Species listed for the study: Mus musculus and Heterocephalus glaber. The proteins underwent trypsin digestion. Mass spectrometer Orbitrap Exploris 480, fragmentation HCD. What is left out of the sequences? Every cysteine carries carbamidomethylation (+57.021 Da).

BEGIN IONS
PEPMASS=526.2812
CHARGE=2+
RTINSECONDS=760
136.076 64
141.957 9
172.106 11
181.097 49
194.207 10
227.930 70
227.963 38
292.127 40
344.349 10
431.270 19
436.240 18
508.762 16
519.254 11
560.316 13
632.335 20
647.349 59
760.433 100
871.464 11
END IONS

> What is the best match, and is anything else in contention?
YQISEQRK (confidence 0.99)

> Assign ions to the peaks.
760.433 is y6 | 136.076 is Imm-Y | 647.349 is y5 | 292.127 is b2 | 431.270 is y3 | 436.240 is y7-NH3²⁺ | 560.316 is y4 | 871.464 is y7-NH3

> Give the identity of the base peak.
Identity of m/z 760.433: y6 - the last 6 residues (ISEQRK), charge 1+.

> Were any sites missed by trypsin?
Missed after R7; count 1.

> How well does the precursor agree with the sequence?
+1.9 ppm, based on a calculated m/z of 526.2802.